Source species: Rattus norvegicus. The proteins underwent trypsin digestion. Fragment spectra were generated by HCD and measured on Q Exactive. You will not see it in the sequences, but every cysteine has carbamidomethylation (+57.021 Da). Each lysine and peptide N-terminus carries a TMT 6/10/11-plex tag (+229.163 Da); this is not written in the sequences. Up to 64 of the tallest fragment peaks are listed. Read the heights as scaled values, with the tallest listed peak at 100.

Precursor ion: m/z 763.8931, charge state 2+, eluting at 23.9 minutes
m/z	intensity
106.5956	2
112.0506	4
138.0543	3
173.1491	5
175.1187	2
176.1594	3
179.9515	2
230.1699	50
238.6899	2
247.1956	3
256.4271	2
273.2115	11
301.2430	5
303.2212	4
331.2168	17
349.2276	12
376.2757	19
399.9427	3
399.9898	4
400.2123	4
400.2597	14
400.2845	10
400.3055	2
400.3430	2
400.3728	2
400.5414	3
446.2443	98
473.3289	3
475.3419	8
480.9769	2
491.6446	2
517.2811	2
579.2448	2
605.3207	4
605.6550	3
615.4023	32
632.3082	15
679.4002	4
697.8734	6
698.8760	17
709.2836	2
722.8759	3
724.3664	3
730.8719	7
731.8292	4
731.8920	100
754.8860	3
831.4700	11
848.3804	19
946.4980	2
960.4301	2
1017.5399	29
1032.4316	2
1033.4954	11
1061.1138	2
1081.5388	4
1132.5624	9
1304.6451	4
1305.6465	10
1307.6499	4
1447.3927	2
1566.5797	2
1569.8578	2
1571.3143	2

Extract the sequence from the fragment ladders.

A precursor at m/z 763.8931 with charge 2+ means a neutral mass of 1525.772 Da.

y ladder, starting at 19.018 for water plus a proton, read from the C-terminus:
y1 376.2757: +357.2579 = K(+229.16)
y2 475.3419: +99.0662 = V
y4 679.4002: +204.0583 = possibly G + M(+15.99)
y? 1081.5388: +402.1386 = an open gap
Between the last y ion and the whole peptide (MH+): 445.24 = possibly D + T, or E + S, after taking off the terminal +229.16

The b-ion series, read from the N-terminus, with a start of 1.007 (one proton):
b1 331.2168: +330.2095 = T with the terminal +229.16
b2 446.2443: +115.0275 = a gap consistent with D
b3 517.2811: +71.0368 = A
b4 632.3082: +115.0271 = D
b6 848.3804: +216.0722 = possibly D + T, or E + S

What the steps support is T[115.0275]AD[216.0722][204.0583]VK; they leave the rest open.

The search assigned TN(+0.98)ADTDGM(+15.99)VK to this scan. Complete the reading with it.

The gap of 115.0275 is N(+0.98), calculated 115.027.
The gap of 216.0722 is TD, calculated 216.075.
The gap of 204.0583 is GM(+15.99), calculated 204.057.
The whole peptide comes to 1525.770 Da, against 1525.772 measured.

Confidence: 0.99
Assigned peaks:
* 230.1699 = whole tag
* 303.2212 = a1
* 331.2168 = b1
* 376.2757 = y1
* 446.2443 = b2
* 475.3419 = y2
* 517.2811 = b3
* 615.4023 = y4-CH4SO
* 632.3082 = b4
* 679.4002 = y4
* 731.8920 = precursor-CH4SO++
* 754.8860 = precursor-H2O++
* 848.3804 = b6
* 946.4980 = y7-CH4SO
* 1017.5399 = y8-CH4SO
* 1081.5388 = y8
* 1132.5624 = y9-CH4SO